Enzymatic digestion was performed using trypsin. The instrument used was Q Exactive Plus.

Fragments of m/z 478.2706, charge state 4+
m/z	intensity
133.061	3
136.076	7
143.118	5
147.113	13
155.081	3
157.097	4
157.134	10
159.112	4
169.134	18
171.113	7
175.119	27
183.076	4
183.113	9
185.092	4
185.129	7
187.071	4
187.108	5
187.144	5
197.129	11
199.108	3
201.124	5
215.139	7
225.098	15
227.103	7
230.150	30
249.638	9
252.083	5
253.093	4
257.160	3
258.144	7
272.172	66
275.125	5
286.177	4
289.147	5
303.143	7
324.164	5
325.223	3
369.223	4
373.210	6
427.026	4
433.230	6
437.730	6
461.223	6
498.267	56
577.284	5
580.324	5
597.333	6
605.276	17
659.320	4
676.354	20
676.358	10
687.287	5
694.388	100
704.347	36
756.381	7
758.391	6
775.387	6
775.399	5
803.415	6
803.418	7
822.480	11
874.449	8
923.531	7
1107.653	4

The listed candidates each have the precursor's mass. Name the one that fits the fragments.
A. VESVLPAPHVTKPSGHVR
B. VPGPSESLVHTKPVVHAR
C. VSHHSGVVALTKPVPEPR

Option C, VSHHSGVVALTKPVPEPR.

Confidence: almost certain
Labelled peaks:
m/z 143.118: int VA-CO
m/z 157.097: int GV
m/z 157.134: int AL-CO
m/z 159.112: a(2)
m/z 169.134: int PV-CO
m/z 171.113: int VA
m/z 175.119: y(1)
m/z 185.129: int AL
m/z 187.108: b(2)
m/z 187.144: int LT-CO
m/z 197.129: int PV
m/z 199.108: int PE-CO
m/z 215.139: int LT
m/z 225.098: int SH
m/z 227.103: int PE
m/z 230.150: int TK
m/z 249.638: y(4)++
m/z 272.172: y(2)
m/z 275.125: int HH
m/z 286.177: int ALT
m/z 303.143: b(6)++
m/z 324.164: b(3)
m/z 325.223: int KPV
m/z 433.230: a(4)
m/z 437.730: b(9)++
m/z 461.223: b(4)
m/z 498.267: y(4)
m/z 577.284: a(6)
m/z 597.333: y(5)
m/z 605.276: b(6)
m/z 676.354: a(7)
m/z 694.388: y(6)
m/z 704.347: b(7)
m/z 803.415: b(8)
m/z 822.480: y(7)
m/z 874.449: b(9)
m/z 923.531: y(8)
m/z 1107.653: y(10)